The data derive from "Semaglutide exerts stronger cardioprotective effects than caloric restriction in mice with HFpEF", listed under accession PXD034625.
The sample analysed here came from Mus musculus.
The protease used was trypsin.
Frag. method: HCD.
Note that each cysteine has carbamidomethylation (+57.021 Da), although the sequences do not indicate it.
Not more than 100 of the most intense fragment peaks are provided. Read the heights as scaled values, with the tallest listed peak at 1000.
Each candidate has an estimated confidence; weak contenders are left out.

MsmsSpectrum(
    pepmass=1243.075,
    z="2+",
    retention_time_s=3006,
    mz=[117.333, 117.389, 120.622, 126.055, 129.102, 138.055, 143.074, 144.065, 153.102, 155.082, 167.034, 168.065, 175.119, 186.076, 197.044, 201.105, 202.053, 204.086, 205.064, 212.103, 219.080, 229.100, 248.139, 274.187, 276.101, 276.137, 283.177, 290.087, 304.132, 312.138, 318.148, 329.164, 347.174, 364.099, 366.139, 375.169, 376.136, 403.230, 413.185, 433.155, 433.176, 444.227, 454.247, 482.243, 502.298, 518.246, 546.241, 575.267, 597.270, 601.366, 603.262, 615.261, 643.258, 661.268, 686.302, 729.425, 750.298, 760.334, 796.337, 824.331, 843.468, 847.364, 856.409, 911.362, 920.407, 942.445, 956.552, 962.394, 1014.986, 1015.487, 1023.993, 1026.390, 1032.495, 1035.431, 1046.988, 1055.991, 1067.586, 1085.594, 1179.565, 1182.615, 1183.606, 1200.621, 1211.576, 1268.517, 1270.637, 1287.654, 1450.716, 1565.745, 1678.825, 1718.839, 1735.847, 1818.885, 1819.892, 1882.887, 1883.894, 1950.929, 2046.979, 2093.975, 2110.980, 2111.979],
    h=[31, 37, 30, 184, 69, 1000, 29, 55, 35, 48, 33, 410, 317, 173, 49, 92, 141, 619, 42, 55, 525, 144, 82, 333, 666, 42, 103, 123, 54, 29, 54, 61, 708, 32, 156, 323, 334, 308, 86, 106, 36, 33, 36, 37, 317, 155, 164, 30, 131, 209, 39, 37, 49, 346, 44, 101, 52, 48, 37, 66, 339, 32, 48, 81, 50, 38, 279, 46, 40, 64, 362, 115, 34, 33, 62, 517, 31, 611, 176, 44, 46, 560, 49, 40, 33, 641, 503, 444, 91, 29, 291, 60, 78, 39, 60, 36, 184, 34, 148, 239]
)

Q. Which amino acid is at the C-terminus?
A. Arginine, written R.

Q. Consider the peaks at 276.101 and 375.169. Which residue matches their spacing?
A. Gap: 99.068 | Match: valine (V) | Residue mass: 99.068

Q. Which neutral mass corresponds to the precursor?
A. M = (m/z − 1.00728) × 2 = 2484.135 Da.

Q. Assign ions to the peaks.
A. y1 +R 175.119; y2 +V 274.187; y3 +E 403.230; y4 +V 502.298; y5 +V 601.366; y6 +Q 729.425; y7 +N 843.468; y8 +I 956.552; y9 +E 1085.594; y10 +D 1200.621; y11 +S 1287.654; y12 +Y 1450.716; y13 +D 1565.745; y14 +L 1678.825; y15 +G 1735.847; y16 +M(+15.99) 1882.887; y18 +PM 2110.980; y18(2+) 1055.991; b2 +AM(+15.99) 219.080; b3 +G 276.101; b4 +V 375.169; b6 +PM 603.262; b7 +M(+15.99) 750.298; b9 +GL 920.407; b10 +D 1035.431; y9-18 1067.586; y10-18 1182.615; y11-17 1270.637; y16-64 1818.885; y18-64 2046.979; y18-64(2+) 1023.993; y18-18(2+) 1046.988; b2-64 155.082; b3-64 212.103; b7-64 686.302; b9-64 856.409; a4 347.174; a6 575.267; int. PM-28 201.105; int. M(+15.99)G 205.064; int. PM 229.100; int. M(+15.99)GV 304.132; int. M(+15.99)GL 318.148; int. PMM(+15.99) 376.136; int. PMM(+15.99)G 433.155; int. M(+15.99)GLD 433.176; int. PMM(+15.99)GL 546.241; int. PMM(+15.99)GLD 661.268; y16-64 M+1 1819.892; y16 M+1 1883.894; y18 M+1 2111.979

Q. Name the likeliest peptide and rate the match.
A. AM(+15.99)GVPMM(+15.99)GLDYSDEINQVVEVR - 99%